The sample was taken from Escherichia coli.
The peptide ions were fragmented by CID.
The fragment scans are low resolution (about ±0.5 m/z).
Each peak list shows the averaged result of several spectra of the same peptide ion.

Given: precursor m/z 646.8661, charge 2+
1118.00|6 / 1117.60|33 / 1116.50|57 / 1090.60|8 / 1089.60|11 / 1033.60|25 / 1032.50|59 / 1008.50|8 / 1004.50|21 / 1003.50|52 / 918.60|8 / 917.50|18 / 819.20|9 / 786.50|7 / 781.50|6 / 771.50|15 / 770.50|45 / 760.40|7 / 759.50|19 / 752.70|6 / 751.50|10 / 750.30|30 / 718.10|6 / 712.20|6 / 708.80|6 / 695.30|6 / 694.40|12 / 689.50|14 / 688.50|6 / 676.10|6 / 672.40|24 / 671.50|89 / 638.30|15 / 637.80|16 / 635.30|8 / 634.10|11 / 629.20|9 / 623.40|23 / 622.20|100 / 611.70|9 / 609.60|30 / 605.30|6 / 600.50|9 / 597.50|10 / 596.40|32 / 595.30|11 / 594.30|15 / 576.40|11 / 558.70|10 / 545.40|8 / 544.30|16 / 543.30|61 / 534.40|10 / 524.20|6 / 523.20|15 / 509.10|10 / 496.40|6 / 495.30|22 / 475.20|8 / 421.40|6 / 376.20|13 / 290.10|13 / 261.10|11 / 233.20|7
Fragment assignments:
y(3) +ITG 290.10
y(6) +PGV 543.30
y(7) +K 671.50
y(8) +V 770.50
y(9) +F 917.50
y(10) +D 1032.50
b(2) +IF 261.10
b(3) +D 376.20
b(4) +F 523.20
b(5) +V 622.20
b(6) +K 750.30
b(9) +PGV 1003.50
b(10) +I 1116.50
b(11)(2+) +T 609.60
a(2) 233.20
a(4) 495.30
a(5) 594.30
parent-H2O(2+) 637.80
b(4) M+1 524.20
y(6) M+1 544.30
y(7) M+1 672.40
y(8) M+1 771.50
y(9) M+1 918.60
b(9) M+1 1004.50
y(10) M+1 1033.60
b(10) M+1 1117.60
Leading candidate: IFDFVKPGVITG
Match confidence: 99%
Mods: none
Matched intensity: 68%
Taxon: Escherichia coli
Stretches of unproven order: I1-F2, P7-V9